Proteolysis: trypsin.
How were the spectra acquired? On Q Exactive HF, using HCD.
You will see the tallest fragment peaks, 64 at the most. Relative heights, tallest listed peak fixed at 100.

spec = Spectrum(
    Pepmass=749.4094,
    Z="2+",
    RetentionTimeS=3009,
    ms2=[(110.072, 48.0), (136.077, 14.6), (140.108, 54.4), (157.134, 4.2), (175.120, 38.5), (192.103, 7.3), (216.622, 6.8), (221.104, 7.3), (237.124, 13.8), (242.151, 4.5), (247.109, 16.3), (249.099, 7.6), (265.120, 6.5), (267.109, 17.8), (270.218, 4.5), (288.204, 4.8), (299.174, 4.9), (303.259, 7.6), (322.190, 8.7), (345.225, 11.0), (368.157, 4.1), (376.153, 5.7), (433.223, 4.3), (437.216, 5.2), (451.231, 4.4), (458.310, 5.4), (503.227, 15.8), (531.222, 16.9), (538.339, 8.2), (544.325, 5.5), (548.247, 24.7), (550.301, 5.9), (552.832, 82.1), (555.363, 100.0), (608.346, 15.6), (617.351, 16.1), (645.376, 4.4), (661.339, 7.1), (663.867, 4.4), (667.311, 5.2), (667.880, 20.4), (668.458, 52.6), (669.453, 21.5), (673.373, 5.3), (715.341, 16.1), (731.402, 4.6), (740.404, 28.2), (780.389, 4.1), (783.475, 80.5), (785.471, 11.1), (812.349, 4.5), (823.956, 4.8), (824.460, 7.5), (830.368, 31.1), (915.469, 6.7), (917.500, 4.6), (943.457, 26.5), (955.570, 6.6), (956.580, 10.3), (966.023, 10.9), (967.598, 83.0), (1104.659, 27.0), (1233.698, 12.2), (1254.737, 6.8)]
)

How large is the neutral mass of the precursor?
Evaluating 2 × (m/z − 1.00728) gives 1496.804 Da.

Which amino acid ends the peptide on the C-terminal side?
Arginine (R)

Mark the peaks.
y1 at 175.12 | y2 at 288.20 | y3 at 345.23 | y4 at 458.31 | y5 at 555.36 | y7 at 783.48 | y8 at 967.60 | y9 at 1104.66 | y9²⁺ at 552.83 | y10 at 1233.70 | y10²⁺ at 617.35 | y11²⁺ at 667.88 | b2 at 265.12 | b4 at 531.22 | b5 at 715.34 | b6 at 830.37 | b7 at 943.46 | y5-NH3 at 538.34 | y10-H2O²⁺ at 608.35 | b2-H2O at 247.11 | b3-H2O at 376.15 | a2 at 237.12 | a4 at 503.23 | parent-H2O²⁺ at 740.40 | int EH-H2O at 249.10 | int EH at 267.11 | int HK(prop) at 322.19 | int TEH at 368.16 | int EHK(prop)-H2O at 433.22 | int HK(prop)D at 437.22 | int EHK(prop) at 451.23 | int HK(prop)DI at 550.30 | Imm-H at 110.07 | Imm-Y at 136.08

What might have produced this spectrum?
* YTEHK(prop)DIPLGIR [90%]

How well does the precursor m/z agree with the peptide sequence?
The calculated m/z equals 749.4066; accordingly, the error equals +3.7 ppm.

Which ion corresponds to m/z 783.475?
m/z 783.475 = y7; the last 7 residues (DIPLGIR), charge 1+.